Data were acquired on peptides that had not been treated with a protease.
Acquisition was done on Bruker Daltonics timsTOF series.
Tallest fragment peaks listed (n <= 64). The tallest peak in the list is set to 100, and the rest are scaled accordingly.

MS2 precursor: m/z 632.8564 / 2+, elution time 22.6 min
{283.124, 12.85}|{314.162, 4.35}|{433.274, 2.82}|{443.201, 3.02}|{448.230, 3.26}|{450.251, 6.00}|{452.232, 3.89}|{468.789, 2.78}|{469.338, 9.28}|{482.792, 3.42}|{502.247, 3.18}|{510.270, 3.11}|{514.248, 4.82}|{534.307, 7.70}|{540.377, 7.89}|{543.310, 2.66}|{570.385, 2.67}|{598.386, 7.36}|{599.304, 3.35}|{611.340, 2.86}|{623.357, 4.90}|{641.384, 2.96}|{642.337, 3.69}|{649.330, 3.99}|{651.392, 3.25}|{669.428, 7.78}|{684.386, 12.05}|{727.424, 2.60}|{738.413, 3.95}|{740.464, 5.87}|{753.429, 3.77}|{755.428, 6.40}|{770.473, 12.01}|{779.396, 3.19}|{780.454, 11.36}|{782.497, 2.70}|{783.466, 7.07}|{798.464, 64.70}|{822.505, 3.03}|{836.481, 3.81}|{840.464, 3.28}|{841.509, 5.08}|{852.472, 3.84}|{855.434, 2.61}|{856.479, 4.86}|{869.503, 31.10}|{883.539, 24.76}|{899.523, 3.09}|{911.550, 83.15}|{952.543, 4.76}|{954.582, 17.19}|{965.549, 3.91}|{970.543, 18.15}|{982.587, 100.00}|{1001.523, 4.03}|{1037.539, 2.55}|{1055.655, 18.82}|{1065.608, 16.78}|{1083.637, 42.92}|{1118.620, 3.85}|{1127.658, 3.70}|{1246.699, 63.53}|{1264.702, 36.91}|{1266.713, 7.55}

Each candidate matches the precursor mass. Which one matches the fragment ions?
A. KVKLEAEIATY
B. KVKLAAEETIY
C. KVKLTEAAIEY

KVKLEAEIATY, listed as A. Compare the matched b and y ions: 9 for A, 7 for B and 7 for C.

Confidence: almost certain, 99%
Peak labels: 283.124 y(2) | 1037.539 y(9) | 469.338 b(4) | 598.386 b(5) | 669.428 b(6) | 798.464 b(7) | 911.550 b(8) | 982.587 b(9) | 1083.637 b(10) | 510.270 y(9)-18^2 | 1118.620 y(10)-18 | 780.454 b(7)-18 | 965.549 b(9)-17 | 482.792 b(9)-18^2 | 1065.608 b(10)-18 | 570.385 a(5) | 770.473 a(7) | 954.582 a(9) | 1264.702 precursor